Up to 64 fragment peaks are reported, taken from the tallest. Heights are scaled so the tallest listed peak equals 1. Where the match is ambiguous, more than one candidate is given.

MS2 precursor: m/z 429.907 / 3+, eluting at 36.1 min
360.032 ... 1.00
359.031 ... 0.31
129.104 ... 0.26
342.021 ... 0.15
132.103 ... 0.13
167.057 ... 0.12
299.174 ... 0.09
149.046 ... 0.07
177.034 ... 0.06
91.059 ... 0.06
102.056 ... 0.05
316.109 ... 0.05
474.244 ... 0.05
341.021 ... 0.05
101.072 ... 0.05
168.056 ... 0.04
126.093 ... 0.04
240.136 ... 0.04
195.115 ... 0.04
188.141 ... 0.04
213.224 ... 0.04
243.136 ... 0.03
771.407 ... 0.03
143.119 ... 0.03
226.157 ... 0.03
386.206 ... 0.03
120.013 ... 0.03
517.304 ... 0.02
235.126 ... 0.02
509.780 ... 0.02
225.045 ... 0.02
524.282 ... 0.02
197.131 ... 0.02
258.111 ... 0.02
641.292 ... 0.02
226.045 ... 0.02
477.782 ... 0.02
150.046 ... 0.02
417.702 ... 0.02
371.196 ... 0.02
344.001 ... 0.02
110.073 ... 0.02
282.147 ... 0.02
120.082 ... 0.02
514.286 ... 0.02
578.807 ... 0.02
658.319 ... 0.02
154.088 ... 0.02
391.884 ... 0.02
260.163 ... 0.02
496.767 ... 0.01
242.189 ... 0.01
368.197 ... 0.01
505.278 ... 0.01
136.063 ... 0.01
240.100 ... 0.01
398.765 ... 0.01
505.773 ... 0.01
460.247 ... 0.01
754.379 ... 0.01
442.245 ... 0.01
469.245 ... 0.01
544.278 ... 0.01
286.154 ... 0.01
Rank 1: KEQTGNLKQEL (90%)
PTMs: none; Intensity explained: 16%; Backbone bonds with an ion: 6 of 10; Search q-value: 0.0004; Protein's organism: Homo sapiens
Identified fragments: 132.103 y1 +L, 517.304 y4 +KQE, 386.206 b3 +KEQ, 544.278 b5 +TG, 658.319 b6 +N, 771.407 b7 +L, 514.286 b9 2+ +KQ, 578.807 b10 2+ +E, 243.136 y2-H2O, 371.196 y3-H2O, 240.136 b2-H2O, 368.197 b3-H2O, 469.245 b4-H2O, 235.126 b4-H2O 2+, 641.292 b6-NH3, 754.379 b7-NH3, 505.278 b9-H2O 2+, 505.773 b9-NH3 2+, 101.072 imm. Q, 102.056 imm. E

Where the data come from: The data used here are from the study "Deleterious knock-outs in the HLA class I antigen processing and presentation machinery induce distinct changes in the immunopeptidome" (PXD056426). The sample was prepared from Homo sapiens. Sample details: strain: HAP1; material: cultured cells; extract: HLA class I immunopeptides (W6/32 immunoprecipitation). Note that the peptides were measured with no protease digestion. Fragmentation: HCD; instrument: Q Exactive HF.